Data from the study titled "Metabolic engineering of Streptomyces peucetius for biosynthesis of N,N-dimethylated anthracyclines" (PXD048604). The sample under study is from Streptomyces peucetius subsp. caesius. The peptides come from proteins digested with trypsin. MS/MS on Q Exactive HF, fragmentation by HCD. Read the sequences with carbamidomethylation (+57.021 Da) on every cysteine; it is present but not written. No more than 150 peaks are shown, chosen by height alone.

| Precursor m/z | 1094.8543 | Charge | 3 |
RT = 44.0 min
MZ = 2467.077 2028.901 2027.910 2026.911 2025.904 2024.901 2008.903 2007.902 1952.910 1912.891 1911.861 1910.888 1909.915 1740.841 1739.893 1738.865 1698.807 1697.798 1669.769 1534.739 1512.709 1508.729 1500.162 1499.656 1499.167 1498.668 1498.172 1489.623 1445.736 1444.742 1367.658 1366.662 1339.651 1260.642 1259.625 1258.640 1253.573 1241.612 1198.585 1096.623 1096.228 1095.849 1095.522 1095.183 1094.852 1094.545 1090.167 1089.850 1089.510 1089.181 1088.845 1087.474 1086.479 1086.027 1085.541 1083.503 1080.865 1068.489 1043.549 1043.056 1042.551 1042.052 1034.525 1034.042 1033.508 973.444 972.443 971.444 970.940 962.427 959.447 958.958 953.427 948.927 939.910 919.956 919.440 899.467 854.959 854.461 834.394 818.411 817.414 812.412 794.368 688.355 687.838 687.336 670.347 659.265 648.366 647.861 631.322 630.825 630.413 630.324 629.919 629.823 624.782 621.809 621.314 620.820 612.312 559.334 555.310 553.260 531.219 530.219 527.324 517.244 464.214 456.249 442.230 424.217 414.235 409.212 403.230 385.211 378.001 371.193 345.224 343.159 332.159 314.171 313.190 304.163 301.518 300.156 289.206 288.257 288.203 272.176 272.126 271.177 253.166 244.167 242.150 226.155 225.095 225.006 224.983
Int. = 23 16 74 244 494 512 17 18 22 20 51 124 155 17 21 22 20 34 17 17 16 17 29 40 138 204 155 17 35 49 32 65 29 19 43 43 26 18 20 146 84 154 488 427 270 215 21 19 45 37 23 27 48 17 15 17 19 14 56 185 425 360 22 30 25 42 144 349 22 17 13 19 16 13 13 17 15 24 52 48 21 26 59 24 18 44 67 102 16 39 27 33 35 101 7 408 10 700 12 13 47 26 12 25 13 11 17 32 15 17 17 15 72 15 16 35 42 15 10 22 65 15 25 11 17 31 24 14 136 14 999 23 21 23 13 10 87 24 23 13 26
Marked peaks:
- 288.203: y2
- 629.823: y10 2+
- 2024.901: b19
- 2025.904: b19 M+1
- 1095.522: precursor 3+ M+2
- 1095.183: precursor 3+ M+1
- 630.324: y10 2+ M+1
- 1094.852: precursor 3+
- 2026.911: b19 M+2
- 1498.668: b27 2+ M+1
- 1498.172: b27 2+
- 1909.915: b18
- 1095.849: precursor 3+ M+3
- 1499.167: b27 2+ M+2
- 289.206: y2 M+1
- 687.336: y11 2+
- 630.825: y10 2+ M+2
- 242.150: b3
- 2027.910: b19 M+3
- 442.230: b5
- 687.838: y11 2+ M+1
- 1366.662: b13
- 817.414: y6
- 621.314: y10-NH3 2+
- 1089.510: precursor-H2O 3+ M+2
- 1258.640: y10
- 403.230: y3
- 1499.656: b27 2+ M+3
- 659.265: PAYPDD internal
- 1089.181: precursor-H2O 3+ M+1
- 631.322: y10 2+ M+3
- 409.212: y6 2+
- 1697.798: b16
- 530.219: DEER internal
- 1367.658: b13 M+1
- 1253.573: b12
- 620.820: y10-H2O 2+
- 818.411: y6 M+1
- 332.159: PAY internal
- 1033.508: y8
- 559.334: y4
- 226.155: PK internal
- 1088.845: precursor-H2O 3+
- 271.177: y2-NH3
- 371.193: ELQ internal
- 834.394: b8
- 1698.807: b16 M+1
- 958.958: y16 2+
- 1089.850: precursor-H2O 3+ M+3
- 2007.902: b19-NH3
- 1241.612: y10-NH3
- 1534.739: b15
- 2008.903: b19-NH3 M+1
- 517.244: y8 2+
- 531.219: DEER internal M+1
- 313.190: b4
- 414.235: a5
- 1512.709: y26-NH3 2+
- 424.217: b5-H2O
- 300.156: VAE internal
- 555.310: b6
- 553.260: PDDPK internal
- 314.171: AEL internal
Candidates, best first:
1. AAVAELQEQGYALPAYPDDPKTDEERDIR and a sodium ion in place of a proton (+21.982 Da), position not fixed by the fragments [0.90]
Observed mass: 3281.541 Da